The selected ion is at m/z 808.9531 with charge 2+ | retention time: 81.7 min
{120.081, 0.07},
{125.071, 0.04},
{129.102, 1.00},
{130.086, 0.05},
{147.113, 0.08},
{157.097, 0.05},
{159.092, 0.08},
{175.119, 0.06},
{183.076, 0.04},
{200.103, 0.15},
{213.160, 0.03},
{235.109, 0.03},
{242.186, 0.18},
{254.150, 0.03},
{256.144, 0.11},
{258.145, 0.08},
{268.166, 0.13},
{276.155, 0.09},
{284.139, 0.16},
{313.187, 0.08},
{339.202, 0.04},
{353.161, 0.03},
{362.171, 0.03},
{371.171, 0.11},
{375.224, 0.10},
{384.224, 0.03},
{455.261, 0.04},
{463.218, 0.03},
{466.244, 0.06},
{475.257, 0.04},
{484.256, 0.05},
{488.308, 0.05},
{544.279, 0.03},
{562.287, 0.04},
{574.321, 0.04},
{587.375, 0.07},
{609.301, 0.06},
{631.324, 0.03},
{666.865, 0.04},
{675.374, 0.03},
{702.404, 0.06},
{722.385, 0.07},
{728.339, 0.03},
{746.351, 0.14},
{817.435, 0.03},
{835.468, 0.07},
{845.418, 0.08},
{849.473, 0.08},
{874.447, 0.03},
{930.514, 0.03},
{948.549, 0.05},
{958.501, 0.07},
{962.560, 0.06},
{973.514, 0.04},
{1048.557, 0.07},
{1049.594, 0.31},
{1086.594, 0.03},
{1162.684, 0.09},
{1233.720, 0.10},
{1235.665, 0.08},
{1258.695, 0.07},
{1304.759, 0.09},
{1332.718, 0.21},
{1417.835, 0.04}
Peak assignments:
mz,ion
147.11,y1 +K
276.16,y2 +E
375.22,y3 +V
488.31,y4 +L
587.38,y5 +V
702.40,y6 +D
849.47,y7 +F
962.56,y8 +L
1049.59,y9 +S
1235.67,y10 +W
1332.72,y11 +P
666.87,y11^2
157.10,b1 +(+43.01)-L
130.09,y1-NH3
258.15,y2-H2O
268.17,b2-NH3
129.10,a1
213.16,int. VL
256.14,int. PW-CO
284.14,int. PW
353.16,int. PWS-H2O
362.17,int. FDV
371.17,int. PWS
463.22,int. SLFD
475.26,int. LFDV
484.26,int. PWSL
631.32,int. PWSLF
746.35,int. PWSLFD
120.08,Imm-F
159.09,Imm-W
Best candidate: (+43.01)-LKPWSLFDVLVEK
Conf.: confident
Molecular formula: C78H121N17O20; Error: -3.5 ppm; Backbone bonds with an ion: 12 of 12; Protein match: SRSF protein kinase 2 (SRPK2, P78362); Location: 636-648; Residues the ladder does not order: none

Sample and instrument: The sample was sourced from Homo sapiens. Proteins from tissues or cells fractionated by SDS-PAGE (gel bands) or tryptic peptides fractionated by basic pH reversed-phase chromatography; fractions analysed by LC-MS/MS on LTQ Orbitrap Velos or Elite with high-resolution MS and MS/MS. The sample: clinical group: histologically normal; time: adult; material: monocytes; extract: basic reversed-phase peptide fractionation; method: basic reversed-phase fractionation, LTQ Orbitrap Elite; fraction: 06. Protease for the digest: trypsin. Peptide fragmentation: HCD.